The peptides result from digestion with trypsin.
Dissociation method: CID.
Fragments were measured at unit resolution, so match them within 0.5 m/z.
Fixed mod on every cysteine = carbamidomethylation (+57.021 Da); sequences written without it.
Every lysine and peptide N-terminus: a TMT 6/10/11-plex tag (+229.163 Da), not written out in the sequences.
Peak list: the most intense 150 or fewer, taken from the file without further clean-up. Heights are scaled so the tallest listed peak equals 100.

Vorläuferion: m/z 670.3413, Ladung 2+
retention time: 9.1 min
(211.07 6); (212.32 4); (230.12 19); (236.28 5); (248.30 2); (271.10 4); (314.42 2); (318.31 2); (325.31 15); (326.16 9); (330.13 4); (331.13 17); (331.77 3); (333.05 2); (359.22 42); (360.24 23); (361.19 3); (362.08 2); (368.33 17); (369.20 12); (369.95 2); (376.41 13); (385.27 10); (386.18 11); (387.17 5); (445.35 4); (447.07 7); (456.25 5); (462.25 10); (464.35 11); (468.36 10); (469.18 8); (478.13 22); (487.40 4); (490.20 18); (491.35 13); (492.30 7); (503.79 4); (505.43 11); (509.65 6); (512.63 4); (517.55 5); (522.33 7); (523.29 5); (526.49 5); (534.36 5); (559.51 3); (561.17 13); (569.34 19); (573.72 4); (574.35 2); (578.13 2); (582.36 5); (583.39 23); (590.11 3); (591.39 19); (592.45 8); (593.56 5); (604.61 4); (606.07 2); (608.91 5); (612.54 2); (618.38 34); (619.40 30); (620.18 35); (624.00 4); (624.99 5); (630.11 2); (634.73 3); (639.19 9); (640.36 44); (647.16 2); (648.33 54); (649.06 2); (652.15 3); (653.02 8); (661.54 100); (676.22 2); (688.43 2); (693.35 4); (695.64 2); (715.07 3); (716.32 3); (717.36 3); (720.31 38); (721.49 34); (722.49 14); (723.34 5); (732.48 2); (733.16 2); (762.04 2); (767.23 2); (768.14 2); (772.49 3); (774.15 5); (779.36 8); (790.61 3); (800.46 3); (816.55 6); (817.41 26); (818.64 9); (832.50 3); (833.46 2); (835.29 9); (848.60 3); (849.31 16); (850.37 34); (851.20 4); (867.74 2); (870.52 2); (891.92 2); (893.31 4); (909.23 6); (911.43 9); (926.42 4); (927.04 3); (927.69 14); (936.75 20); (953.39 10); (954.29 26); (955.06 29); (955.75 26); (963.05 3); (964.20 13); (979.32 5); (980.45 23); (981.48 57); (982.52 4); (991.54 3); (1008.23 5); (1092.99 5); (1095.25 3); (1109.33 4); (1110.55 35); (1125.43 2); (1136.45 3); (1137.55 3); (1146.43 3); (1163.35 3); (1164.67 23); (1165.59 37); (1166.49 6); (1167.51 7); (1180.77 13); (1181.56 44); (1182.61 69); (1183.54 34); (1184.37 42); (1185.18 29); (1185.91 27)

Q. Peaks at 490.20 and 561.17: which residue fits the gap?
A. The separation is 70.97, consistent with alanine (A) at residue mass 71.04.

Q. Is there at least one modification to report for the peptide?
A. None.

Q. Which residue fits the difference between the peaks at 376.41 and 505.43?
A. A gap of 129.02 fits glutamate (E), residue mass 129.04.

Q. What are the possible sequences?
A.
- EMACNEK 98%

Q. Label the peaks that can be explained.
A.
a1+ 331.13
b1+ 359.22
y1+ 376.41
a2+ 462.25
b2+ 490.20
y2+ 505.43
b3+ 561.17
y3+ 619.40
parent-H2O++ 661.54
y4+ 779.36
b5-H2O+ 817.41
y5-H2O+ 832.50
b5+ 835.29
y5+ 850.37
y5+ M+1 851.20
y6+ 981.48
y6+ M+1 982.52

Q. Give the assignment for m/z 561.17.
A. What appears at m/z 561.17 is b3+, namely the first 3 residues (EMA), charge 1+.

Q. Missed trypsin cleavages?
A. Missed cleavages: none.

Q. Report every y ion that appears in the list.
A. y1, y2, y3, y4, y5 and y6.